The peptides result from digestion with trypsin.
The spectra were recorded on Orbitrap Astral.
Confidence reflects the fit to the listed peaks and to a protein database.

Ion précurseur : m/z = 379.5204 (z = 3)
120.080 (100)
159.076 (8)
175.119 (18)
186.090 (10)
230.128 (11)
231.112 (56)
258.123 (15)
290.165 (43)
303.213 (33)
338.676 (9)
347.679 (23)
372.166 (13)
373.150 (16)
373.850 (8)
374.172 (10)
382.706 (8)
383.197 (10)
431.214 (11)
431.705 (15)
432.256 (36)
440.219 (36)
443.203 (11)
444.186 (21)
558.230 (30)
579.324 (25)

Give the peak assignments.
175.119: y1, 303.213: y2, 432.256: y3, 579.324: y4, 290.165: y4^2, 382.706: y6^2, 373.150: b3, 444.186: b4, 558.230: b5, 338.676: y5-NH3^2, 431.214: y7-NH3^2, 231.112: a2, 120.080: imm(F)

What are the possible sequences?
[-17.0265]-QFNANFEKR
P(correct): 0.99